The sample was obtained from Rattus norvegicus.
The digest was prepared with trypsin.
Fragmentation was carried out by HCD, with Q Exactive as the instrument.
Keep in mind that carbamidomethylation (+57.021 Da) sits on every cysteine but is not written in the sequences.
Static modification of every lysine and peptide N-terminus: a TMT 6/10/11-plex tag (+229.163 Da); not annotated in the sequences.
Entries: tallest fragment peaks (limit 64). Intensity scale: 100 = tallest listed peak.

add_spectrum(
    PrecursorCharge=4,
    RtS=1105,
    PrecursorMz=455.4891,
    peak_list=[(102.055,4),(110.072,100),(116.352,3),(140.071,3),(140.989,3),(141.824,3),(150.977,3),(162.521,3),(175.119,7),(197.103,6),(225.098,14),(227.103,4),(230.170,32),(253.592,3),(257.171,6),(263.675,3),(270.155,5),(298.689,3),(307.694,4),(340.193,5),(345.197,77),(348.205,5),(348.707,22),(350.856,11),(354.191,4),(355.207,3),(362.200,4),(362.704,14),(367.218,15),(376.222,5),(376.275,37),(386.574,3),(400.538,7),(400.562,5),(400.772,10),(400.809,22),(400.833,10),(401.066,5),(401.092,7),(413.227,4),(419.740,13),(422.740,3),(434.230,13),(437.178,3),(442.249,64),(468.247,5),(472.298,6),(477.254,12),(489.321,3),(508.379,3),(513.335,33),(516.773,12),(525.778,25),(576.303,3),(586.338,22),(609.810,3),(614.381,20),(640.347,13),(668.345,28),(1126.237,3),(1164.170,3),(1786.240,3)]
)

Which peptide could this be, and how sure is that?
{"DPPETPDSHTHK": "near certain"}

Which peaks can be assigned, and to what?
376.275	y1
513.335	y2
257.171	y2^2
614.381	y3
307.694	y3^2
376.222	y4^2
419.740	y5^2
477.254	y6^2
525.778	y7^2
350.856	y7^3
576.303	y8^2
345.197	b1
442.249	b2
668.345	b4
298.689	y3-18^2
367.218	y4-18^2
468.247	y6-18^2
516.773	y7-18^2
640.347	a4
197.103	internal-SH-28
225.098	internal-SH
227.103	internal-PE
437.178	internal-PDSH
102.055	immonium E
110.072	immonium H
230.170	whole tag